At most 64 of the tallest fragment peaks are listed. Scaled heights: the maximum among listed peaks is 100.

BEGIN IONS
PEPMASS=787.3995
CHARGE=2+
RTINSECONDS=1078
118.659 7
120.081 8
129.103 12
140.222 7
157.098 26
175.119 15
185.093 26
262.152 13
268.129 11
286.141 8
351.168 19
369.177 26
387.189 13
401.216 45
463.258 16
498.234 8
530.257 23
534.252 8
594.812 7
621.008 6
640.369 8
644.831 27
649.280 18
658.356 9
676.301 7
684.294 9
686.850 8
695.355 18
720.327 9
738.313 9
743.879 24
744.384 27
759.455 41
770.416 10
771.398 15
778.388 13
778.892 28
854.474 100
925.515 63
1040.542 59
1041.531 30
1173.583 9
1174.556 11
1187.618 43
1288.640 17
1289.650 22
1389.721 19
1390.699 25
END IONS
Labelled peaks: 175.119 [y1]; 401.216 [y3]; 530.257 [y4]; 658.356 [y5]; 854.474 [y7]; 925.515 [y8]; 463.258 [y8++]; 1040.542 [y9]; 1187.618 [y10]; 1288.640 [y11]; 644.831 [y11++]; 1389.721 [y12]; 695.355 [y12++]; 743.879 [y13++]; 185.093 [b2]; 286.141 [b3]; 387.189 [b4]; 534.252 [b5]; 649.280 [b6]; 720.327 [b7]; 1173.583 [b11]; 686.850 [y12-NH3++]; 268.129 [b3-H2O]; 369.177 [b4-H2O]; 157.098 [a2]; 778.388 [p-H2O++]; 778.892 [p-NH3++]; 120.081 [Imm-F]; 744.384 [y13++ isotope]; 1289.650 [y11 isotope]
Best candidate: SPTTFDAPVKEPER, probability 99%
PTMs: none
Chemical formula: C69H108N18O24
Bonds covered: 11 of 13
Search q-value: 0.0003
Source protein: Aldehyde:ferredoxin oxidoreductase (SAMN02745219_01163, A0A1M6EA57)
Position in protein: 206-219
Observed mass: 1572.784 Da
Termini: one end was not made by the enzyme

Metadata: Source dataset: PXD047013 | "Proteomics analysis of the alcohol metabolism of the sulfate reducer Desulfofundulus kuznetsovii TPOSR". The analysed material came from Desulfofundulus sp. TPOSR. Experimental condition: strain: TPOSR (DSM 110707); genome: GCF_011393055.1; material: cells; treatment: lactate (20 mM) as electron donor; time: mid-exponential phase. The digest was prepared with trypsin. Instrument = Orbitrap Exploris 480; fragmentation = HCD.